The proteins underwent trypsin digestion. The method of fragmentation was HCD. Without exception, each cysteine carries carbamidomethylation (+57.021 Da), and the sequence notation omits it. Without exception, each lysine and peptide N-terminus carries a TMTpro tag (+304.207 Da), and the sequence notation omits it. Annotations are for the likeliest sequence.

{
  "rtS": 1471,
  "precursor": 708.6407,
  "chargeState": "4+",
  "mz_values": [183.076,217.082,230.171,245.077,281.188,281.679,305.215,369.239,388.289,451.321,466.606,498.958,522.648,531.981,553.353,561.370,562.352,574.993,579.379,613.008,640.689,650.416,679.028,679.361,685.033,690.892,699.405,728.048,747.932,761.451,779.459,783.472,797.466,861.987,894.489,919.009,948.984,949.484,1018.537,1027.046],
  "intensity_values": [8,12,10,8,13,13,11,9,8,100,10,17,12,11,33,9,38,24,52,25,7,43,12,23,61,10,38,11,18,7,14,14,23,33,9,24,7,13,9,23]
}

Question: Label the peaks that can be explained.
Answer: int(TD) 217.082, int(DE) 245.077, y2-NH3²⁺ 281.679, intact tag 305.215, b4³⁺ 369.239, y1 451.321, b6³⁺ 466.606, b7³⁺ 498.958, b8³⁺ 531.981, b4²⁺ 553.353, y2-H2O 561.370, y2-NH3 562.352, b9³⁺ 574.993, y2 579.379, b10³⁺ 613.008, y3 650.416, b12³⁺ 685.033, b6-NH3²⁺ 690.892, b6²⁺ 699.405, b13³⁺ 728.048, b7²⁺ 747.932, y4-H2O 761.451, y4 779.459, b8²⁺ 797.466, b9²⁺ 861.987, y5 894.489, b10²⁺ 919.009, b12-NH3²⁺ 1018.537, b12²⁺ 1027.046

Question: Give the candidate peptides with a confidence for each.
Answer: RKPDYEPVENTDEAQK, probability 99%

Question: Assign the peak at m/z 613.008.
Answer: At m/z 613.008: b10³⁺, corresponding to the first 10 residues (RKPDYEPVEN), charge 3+.

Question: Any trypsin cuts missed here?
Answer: 1, located after R1.